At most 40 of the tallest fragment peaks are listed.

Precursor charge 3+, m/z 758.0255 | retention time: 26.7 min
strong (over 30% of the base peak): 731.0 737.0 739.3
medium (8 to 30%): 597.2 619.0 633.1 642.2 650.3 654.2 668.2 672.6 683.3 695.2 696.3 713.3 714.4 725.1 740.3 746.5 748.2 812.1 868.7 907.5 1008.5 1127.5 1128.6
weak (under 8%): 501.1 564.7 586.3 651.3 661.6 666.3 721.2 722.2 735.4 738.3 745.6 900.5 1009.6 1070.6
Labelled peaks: y5 = 650.3 | y7 = 907.5 | y8 = 1008.5 | b4 = 501.1 | b7 = 900.5 | b9 = 1070.6 | b10 = 1127.5 | b11++ = 633.1 | b12++ = 683.3 | b13++ = 748.2 | b14++ = 812.1 | b15++ = 868.7 | b5-H2O = 597.2 | b13-H2O++ or b13-NH3++ = 739.3 | y5 13C = 651.3 | y8 13C = 1009.6 | b10 13C = 1128.6
Peptide: (fo)-TEELNREVAGHTEQLQM(ox)SR, likely
Neutral mass: 2271.055 Da

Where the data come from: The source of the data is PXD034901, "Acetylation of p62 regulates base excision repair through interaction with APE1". Sample species: Homo sapiens. Conditions of this sample: material: cells; genotype: Flag-p62 K264Q (acetylation-mimic) expression; treatment: pull-down bait Flag-p62-K264Q; extract: Flag-M2 affinity purification. Peptides were generated by digestion with trypsin. Instrument and fragmentation method: LTQ Orbitrap Elite, CID. Fragments were measured at unit resolution, so match them within 0.5 m/z.